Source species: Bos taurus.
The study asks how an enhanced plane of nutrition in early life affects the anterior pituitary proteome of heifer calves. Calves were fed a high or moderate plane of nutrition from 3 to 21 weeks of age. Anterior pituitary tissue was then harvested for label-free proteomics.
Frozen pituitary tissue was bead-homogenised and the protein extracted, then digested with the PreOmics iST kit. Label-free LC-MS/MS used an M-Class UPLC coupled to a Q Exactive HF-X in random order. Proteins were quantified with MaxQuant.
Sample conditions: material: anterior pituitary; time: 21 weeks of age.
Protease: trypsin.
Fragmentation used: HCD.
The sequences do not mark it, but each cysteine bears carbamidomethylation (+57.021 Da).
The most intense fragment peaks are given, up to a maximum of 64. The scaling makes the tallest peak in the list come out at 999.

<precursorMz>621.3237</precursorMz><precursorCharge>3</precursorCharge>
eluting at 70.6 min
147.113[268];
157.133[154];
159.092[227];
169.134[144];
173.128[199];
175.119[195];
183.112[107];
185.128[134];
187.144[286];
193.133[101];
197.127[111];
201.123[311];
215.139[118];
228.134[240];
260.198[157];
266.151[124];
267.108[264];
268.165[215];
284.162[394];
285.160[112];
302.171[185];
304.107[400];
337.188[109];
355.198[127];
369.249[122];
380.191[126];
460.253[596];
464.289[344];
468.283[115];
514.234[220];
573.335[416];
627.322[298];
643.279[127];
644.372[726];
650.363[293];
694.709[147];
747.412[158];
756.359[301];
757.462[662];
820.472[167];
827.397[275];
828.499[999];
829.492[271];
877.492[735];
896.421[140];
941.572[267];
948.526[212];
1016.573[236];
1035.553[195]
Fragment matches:
147.113: y1 +K
260.198: y2 +I
464.289: y4 +GF
650.363: y5 +W
820.472: y7 +GL
877.492: y8 +G
948.526: y9 +A
1035.553: y10 +S
627.322: b6
756.359: b7 +E
827.397: b8 +A
896.421: b9-H2O
228.134: GGL internal
159.092: imm W
Candidates, best first:
  IGRGQDEASAGGLWGFIK 0.99
Modified residues: none | Precursor error: +0.5 ppm | Bond coverage: 10 of 17 | From protein: Protein PRRC1 (PRRC1, E1BLF0) | Residues: 199-216 | Stretches of unproven order: I1-D6, G12-L13, G15-F16
Probable co-eluting peptide: LSTIALALGVER [z=2] - y1 175.119, b2 201.123, b3 302.171, y4 460.253, y5 573.335, y6 644.372, y8 828.499, y9 941.572